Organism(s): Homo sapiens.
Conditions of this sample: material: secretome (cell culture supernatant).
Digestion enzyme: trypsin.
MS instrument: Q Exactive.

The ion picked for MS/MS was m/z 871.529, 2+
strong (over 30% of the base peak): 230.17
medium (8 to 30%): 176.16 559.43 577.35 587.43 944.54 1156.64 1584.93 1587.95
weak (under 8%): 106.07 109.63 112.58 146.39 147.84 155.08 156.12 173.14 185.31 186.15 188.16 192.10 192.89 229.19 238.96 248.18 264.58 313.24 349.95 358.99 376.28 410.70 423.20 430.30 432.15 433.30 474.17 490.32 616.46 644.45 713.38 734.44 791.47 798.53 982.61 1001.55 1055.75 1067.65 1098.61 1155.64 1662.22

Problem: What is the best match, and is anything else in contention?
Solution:
* (+229.16)-K(+229.16)GPGPGGGVSGGK(+229.16): 0.99

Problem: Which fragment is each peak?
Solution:
* 376.28 = y1+
* 433.30 = y2+
* 490.32 = y3+
* 577.35 = y4+
* 944.54 = y9+
* 1098.61 = y11+
* 1155.64 = y12+
* 587.43 = b1+
* 644.45 = b2+
* 798.53 = b4+
* 559.43 = a1+
* 616.46 = a2+
* 423.20 = internal PGPGGG
* 230.17 = tag ion